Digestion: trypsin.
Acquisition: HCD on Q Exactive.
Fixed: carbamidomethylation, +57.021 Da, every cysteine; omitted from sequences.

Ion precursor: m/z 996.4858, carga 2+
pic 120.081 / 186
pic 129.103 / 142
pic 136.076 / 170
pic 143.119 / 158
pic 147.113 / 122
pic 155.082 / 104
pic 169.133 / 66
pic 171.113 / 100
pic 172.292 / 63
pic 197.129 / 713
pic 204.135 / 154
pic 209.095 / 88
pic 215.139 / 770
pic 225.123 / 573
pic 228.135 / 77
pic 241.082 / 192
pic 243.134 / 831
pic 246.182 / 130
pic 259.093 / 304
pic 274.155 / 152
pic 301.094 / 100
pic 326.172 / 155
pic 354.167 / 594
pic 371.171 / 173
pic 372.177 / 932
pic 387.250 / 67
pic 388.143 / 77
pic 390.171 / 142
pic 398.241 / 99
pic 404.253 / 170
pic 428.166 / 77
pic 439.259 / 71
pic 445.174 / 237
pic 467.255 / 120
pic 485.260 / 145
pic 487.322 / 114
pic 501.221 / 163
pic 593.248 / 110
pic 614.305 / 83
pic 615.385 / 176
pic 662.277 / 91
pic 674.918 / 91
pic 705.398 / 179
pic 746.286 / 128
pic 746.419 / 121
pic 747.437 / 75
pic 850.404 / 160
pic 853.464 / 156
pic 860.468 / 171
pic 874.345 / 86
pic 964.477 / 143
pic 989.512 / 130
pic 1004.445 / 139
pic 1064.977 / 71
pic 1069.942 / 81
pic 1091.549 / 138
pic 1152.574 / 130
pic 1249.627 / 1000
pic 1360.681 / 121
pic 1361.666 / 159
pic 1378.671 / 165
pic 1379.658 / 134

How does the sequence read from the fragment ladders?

The precursor's neutral mass is 1990.957 Da, given m/z 996.4858 and charge 2+.

y ladder, starting at 19.018 for water plus a proton, read from the C-terminus:
y1 147.113: +128.095 = K
y2 246.182: +99.069 = V
y4 487.322: +241.140 = a mass that would fit L/I + Q
y? 615.385: +128.063 = a mass that would fit Q, or A + G
y? 746.419: +131.034 = M
y? 860.468: +114.049 = N
y? 989.512: +129.044 = E
y? 1152.574: +163.062 = Y
y? 1249.627: +97.053 = P
y? 1378.671: +129.044 = E
From the last y ion to the whole peptide (MH+): 613.29 = residues not identified by this step

For the b series, read from the N-terminus and start from a proton (1.007):
b2 243.134: +242.127 = a mass that would fit E + L/I, or K + N
b3 372.177: +129.043 = E
b4 485.260: +113.083 = L/I
b5 614.305: +129.045 = E

Combined: {242.127}ELEEPYENM{128.063}{241.140}VK. These steps give only the mass of each gap. Any L could be I.

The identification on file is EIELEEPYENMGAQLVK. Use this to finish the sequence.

Gap 242.127 -> EI (242.127)
Gap 128.063 -> GA (128.059)
Gap 241.140 -> QL (241.143)
Whole peptide: calculated 1990.956 Da, measured 1990.957.

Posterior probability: 0.99
Interpreted peaks:
y1: 147.113
y2: 246.182
y4: 487.322
y6: 615.385
y7: 746.419
y8: 860.468
y9: 989.512
y10: 1152.574
y11: 1249.627
y12: 1378.671
b2: 243.134
b3: 372.177
b4: 485.260
b5: 614.305
y1-18: 129.103
b2-18: 225.123
b3-18: 354.167
b4-18: 467.255
a2: 215.139
EE-18 internal: 241.082
EE internal: 259.093
ELEE internal: 501.221
Imm-Y: 136.076